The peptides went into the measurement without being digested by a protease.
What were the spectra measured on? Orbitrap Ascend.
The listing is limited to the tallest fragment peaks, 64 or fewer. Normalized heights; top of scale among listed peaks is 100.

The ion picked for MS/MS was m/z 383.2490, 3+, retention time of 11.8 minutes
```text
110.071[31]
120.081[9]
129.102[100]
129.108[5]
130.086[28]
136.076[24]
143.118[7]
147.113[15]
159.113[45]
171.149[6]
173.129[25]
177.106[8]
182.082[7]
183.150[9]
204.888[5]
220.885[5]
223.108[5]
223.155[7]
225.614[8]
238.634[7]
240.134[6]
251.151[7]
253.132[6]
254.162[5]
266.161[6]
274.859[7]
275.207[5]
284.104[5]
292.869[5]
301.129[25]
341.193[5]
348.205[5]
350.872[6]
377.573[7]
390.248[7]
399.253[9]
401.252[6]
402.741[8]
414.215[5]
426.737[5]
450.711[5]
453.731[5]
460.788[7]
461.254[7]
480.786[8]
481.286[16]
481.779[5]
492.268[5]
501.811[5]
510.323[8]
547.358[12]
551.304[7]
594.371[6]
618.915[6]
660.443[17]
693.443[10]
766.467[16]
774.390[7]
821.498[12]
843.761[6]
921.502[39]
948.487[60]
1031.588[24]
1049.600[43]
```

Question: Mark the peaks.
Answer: 129.10 = y1-H2O; 130.09 = y1-NH3; 136.08 = immonium Y; 147.11 = y1; 275.21 = y2; 377.57 = p-NH3³⁺; 402.74 = y6-NH3²⁺; 460.79 = y7²⁺; 501.81 = y8-NH3²⁺; 510.32 = y8²⁺; 594.37 = y4; 693.44 = y5; 821.50 = y6

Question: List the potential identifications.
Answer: KVVQVYRKK
How sure: almost certain
Next best: -

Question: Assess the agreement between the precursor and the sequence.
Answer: The expected m/z is 383.2485, making the error +1.3 ppm.

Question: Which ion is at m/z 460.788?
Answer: The identity of the m/z 460.788 peak is y7²⁺: the last 7 residues (VQVYRKK), charge 2+.

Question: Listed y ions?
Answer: y1, y2, y4, y5, y6, y7 and y8.

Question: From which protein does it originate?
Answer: Ribosomal protein uL24-like (RPL26L1, Q9UNX3), residues 69 to 77 (not unique: other genes encoding it, 1).